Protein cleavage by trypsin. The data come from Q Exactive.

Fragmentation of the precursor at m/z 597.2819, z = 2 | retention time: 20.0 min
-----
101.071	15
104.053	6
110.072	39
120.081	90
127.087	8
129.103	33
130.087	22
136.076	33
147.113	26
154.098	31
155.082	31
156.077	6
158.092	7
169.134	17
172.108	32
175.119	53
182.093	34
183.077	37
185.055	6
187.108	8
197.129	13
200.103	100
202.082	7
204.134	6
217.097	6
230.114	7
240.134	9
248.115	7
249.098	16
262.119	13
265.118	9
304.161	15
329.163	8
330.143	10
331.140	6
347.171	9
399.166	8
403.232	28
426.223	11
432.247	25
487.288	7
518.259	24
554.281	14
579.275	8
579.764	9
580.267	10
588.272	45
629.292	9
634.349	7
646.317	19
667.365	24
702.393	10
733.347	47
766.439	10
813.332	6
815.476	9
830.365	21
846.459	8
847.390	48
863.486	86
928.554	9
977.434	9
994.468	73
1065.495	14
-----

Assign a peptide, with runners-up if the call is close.
QAFNSQDVER, high

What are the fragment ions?
mz,ion
175.12,y1
304.16,y2
403.23,y3
518.26,y4
646.32,y5
733.35,y6
847.39,y7
994.47,y8
1065.50,y9
200.10,b2
347.17,b3
158.09,y1-NH3
629.29,y5-NH3
830.37,y7-NH3
977.43,y8-NH3
182.09,b2-H2O
183.08,b2-NH3
329.16,b3-H2O
330.14,b3-NH3
101.07,a1
172.11,a2
588.27,p-H2O++
202.08,internal NS
262.12,internal FN
120.08,immonium F
Probable second peptide in the scan: AQMPVLQHNR, 2+, precursor 597.32. Ions: y3 426.22, y4 554.28, y5 667.37, y7 863.49